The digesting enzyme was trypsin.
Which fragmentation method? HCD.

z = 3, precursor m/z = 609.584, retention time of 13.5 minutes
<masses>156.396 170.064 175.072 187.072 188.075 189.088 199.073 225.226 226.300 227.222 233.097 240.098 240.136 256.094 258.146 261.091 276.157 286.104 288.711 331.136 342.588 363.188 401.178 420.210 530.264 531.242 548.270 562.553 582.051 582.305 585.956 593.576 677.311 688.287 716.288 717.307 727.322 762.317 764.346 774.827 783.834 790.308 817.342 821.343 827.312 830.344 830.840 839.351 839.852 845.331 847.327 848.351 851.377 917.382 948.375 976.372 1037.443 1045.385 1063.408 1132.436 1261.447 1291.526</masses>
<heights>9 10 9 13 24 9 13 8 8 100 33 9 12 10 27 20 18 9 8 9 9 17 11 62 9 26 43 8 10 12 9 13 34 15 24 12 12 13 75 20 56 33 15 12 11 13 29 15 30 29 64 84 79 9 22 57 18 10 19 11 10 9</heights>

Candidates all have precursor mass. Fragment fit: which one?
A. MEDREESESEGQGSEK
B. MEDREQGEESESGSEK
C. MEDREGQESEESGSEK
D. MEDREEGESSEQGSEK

Candidate D: MEDREEGESSEQGSEK.

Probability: 0.99
Annotation:
  276.157 y2
  363.188 y3
  420.210 y4
  548.270 y5
  677.311 y6
  764.346 y7
  851.377 y8
  1037.443 y10
  783.834 y14^2
  848.351 y15^2
  261.091 b2
  331.136 b5^2
  790.308 b6
  847.327 b7
  976.372 b8
  1063.408 b9
  258.146 y2-H2O
  530.264 y5-H2O
  531.242 y5-NH3
  717.307 y13-H2O^2
  774.827 y14-H2O^2
  839.351 y15-H2O^2
  1045.385 b9-H2O
  1132.436 b10-H2O
  233.097 a2
  762.317 a6
  948.375 a8
  175.072 SS internal
  187.072 EG internal
  401.178 EDR internal